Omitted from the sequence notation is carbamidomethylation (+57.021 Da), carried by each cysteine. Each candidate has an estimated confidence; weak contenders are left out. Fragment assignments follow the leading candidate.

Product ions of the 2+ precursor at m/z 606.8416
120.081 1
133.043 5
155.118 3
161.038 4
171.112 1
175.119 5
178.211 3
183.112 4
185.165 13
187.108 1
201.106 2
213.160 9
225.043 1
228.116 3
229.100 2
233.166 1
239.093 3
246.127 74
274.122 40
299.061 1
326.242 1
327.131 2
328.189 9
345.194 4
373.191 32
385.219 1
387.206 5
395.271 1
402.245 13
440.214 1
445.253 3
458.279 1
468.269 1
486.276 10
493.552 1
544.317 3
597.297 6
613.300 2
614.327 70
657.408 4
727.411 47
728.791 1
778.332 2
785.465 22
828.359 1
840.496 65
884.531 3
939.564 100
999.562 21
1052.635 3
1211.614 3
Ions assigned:
y1+	175.119
y3+	402.245
y5+	614.327
y6+	727.411
y7+	840.496
y8+	939.564
b2+	274.122
b3+	373.191
b4+	486.276
y3-NH3+	385.219
y5-NH3+	597.297
b4-H2O+	468.269
a1+	133.043
a2+	246.127
a3+	345.194
a4+	458.279
internal-IV-CO	185.165
internal-IV	213.160
internal-IVL	326.242
internal-PDN	327.131
internal-LPDN	440.214
Putative IDs:
1. CIVLLPDNIR	99%
Mods: only the fixed ones
Calculated mass: 1211.6696 Da
Precursor mass error: -0.8 ppm
Protein's organism: Trichoplusia ni
Residues whose order the peaks leave open: C1-I2, P6-D7, N8-I9

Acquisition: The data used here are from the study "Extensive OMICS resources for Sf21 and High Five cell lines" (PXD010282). The study's record names Spodoptera frugiperda and Trichoplusia ni. The sample: strain: High Five; material: cells; extract: tryptic peptides, high pH reversed-phase prefractionated; method: MaxQuant Andromeda peak list, HCD FTMS. The proteins underwent trypsin digestion. Multiply charged fragments may be listed at their singly charged m/z, since the data were charge-deconvoluted.